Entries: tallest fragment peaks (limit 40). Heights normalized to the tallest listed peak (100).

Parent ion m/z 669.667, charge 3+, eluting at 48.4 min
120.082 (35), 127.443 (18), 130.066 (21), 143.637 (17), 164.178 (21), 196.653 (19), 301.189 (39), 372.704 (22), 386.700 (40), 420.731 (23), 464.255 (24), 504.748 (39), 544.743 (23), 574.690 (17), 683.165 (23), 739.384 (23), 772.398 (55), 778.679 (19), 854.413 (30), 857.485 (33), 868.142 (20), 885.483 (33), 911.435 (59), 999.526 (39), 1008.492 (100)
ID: FGRPWQLNPGDGAFYGPK (confidence 90%)
Modified residues: none
Formula: C95H131N25O24
Calculated monoisotopic mass: 2005.9799 Da
Matched intensity: 69%
Bond coverage: 8 of 17
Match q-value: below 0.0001
Taxon: Trichoplusia ni
Measured neutral mass: 2005.979 Da
Fragment assignments: 120.082 immonium F | 301.189 y3 | 386.700 b6²⁺ | 464.255 y4 | 504.748 y10²⁺ | 739.384 y7 | 772.398 b6 | 854.413 y8 | 857.485 a7 | 885.483 b7 | 911.435 y9 | 999.526 b8 | 1008.492 y10

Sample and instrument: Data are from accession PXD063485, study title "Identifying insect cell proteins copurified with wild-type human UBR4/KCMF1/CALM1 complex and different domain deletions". The sample originates from Trichoplusia ni. The sample: strain: High Five cells; material: purified recombinant human UBR4/KCMF1/CALM1 complex with copurified insect proteins; extract: HisTrap affinity and size-exclusion purification. The digesting enzyme was trypsin. MS2 spectra: HCD, acquired on Orbitrap Exploris 480.